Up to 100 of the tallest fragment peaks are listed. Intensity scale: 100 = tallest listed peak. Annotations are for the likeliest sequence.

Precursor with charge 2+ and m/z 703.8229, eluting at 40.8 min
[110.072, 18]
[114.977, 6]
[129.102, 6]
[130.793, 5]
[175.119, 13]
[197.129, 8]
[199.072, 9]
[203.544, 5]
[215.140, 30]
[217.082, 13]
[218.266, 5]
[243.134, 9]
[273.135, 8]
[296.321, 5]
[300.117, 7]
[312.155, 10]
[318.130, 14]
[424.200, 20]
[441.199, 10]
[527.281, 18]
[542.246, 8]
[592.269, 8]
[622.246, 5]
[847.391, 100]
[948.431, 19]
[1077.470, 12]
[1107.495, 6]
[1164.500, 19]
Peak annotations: y1 = 175.119, internal SE-18 = 199.072, a2 = 215.140, internal SE = 217.082, b2 = 243.134, internal SET-18 = 300.117, b3-18 = 312.155, internal SET = 318.130, y8(2+) = 424.200, b4-18 = 441.199, b5-18 = 542.246, y5 = 592.269, y8 = 847.391, y9 = 948.431, y10 = 1077.470, y11 = 1164.500
Hits:
1. ELSETPSAQSSDR, 99%
PTMs: none; Chemical formula: C55H91N17O26; Calculated mass: 1405.6321 Da; Precursor error: -0.6 ppm; Share of listed intensity explained: 76%; Bonds covered: 6 of 12; Observed mass: 1405.631 Da

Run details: The sample material stems from Arabidopsis thaliana. Conditions of this sample: material: seedlings; time: 8 days growth, 6 h biotin labelling; medium: liquid medium; extract: streptavidin-purified biotinylated proteins, on-bead trypsin digest. Peptides were generated by digestion with trypsin. Acquisition was done on Q Exactive Plus.